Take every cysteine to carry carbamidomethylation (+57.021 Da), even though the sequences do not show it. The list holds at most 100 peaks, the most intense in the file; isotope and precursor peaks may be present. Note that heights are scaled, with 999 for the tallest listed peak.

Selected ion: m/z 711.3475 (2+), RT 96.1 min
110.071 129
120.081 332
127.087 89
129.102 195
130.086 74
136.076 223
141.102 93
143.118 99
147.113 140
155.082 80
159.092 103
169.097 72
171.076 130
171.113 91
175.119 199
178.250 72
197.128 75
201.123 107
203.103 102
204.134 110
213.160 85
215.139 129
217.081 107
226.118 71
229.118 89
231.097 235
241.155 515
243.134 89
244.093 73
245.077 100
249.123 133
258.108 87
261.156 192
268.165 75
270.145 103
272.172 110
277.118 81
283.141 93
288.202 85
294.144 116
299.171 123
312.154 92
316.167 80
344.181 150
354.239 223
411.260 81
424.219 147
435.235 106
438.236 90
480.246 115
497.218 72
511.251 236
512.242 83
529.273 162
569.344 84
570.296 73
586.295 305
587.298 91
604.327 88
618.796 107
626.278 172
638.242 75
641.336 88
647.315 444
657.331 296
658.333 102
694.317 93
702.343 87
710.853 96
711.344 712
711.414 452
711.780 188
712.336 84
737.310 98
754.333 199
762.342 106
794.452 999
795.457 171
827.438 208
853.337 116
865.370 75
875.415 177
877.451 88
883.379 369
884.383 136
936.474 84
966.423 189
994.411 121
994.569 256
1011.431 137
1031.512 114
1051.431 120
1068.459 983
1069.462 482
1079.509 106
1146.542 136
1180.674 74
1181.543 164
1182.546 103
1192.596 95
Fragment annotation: 147.113 y1 +K, 204.134 y2 +G, 261.156 y3 +G, 424.219 y4 +Y, 511.251 y5 +S, 626.278 y6 +D, 754.333 y7 +Q, 883.379 y8 +E, 1011.431 y9 +Q, 1068.459 y10 +G, 1181.543 y11 +L, 241.155 b2 +(fo)-IV, 354.239 b3 +L, 411.260 b4 +G, 129.102 y1-H2O, 130.086 y1-NH3, 737.310 y7-NH3, 865.370 y8-H2O, 994.411 y9-NH3, 497.218 y9-H2O++, 1051.431 y10-NH3, 213.160 a2, 702.343 prec-H2O++, 711.344 prec++, 299.171 int LGQ, 136.076 imm Y, 884.383 y8 13C, 1069.462 y10 13C, 1182.546 y11 13C
Call: (fo)-IVLGQEQDSYGGK (85%)
PTMs: formylation on the N-terminus; Elemental formula: C61H96N16O23; Precursor mass error: -2.1 ppm; Matched intensity: 39%; Bonds covered: 11 of 12; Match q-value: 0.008; Protein's organism: Homo sapiens; Order taken from the database: I1-V2

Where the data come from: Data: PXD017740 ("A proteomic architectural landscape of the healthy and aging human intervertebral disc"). The sample material stems from Homo sapiens. Digestion: trypsin. These are HCD spectra acquired on Orbitrap Fusion Lumos.